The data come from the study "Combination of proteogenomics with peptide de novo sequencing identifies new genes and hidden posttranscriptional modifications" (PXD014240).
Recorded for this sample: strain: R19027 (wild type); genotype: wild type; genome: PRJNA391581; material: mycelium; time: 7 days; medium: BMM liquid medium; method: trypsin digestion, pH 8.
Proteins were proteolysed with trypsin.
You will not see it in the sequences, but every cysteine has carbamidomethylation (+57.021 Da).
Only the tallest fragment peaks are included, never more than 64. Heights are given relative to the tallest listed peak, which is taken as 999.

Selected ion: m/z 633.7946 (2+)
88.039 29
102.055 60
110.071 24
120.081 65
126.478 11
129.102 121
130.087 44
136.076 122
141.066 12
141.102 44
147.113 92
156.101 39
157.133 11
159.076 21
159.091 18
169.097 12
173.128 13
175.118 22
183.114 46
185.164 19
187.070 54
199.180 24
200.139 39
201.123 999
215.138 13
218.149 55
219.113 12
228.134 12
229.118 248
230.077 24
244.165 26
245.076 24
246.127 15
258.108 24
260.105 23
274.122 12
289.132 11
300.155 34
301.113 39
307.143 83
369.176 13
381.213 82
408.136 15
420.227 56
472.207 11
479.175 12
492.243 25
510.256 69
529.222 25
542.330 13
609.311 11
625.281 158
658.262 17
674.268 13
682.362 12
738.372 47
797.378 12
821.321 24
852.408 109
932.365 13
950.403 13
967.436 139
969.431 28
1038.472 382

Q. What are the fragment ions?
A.
147.113 → y1 +K
218.149 → y2 +A
381.213 → y3 +Y
510.256 → y4 +E
625.281 → y5 +D
738.372 → y6 +I
852.408 → y7 +N
967.436 → y8 +D
1038.472 → y9 +A
229.118 → b2 +DI
300.155 → b3 +A
529.222 → b5 +DN
129.102 → y1-H2O
130.087 → y1-NH3
200.139 → y2-H2O
492.243 → y4-H2O
950.403 → y8-NH3
88.039 → a1
201.123 → a2
159.076 → internal AD-CO
187.070 → internal AD
228.134 → internal NI
230.077 → internal DN
245.076 → internal DE
301.113 → internal ADN
408.136 → internal DEY
472.207 → internal NIDE
479.175 → internal DEYA
102.055 → Imm-E
136.076 → Imm-Y

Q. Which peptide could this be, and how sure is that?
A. {"DIADNIDEYAK": 0.99}

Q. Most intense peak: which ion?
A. Peak at m/z 201.123, assigned a2: the first 2 residues (DI), charge 1+, minus CO.

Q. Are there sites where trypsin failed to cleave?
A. It has none.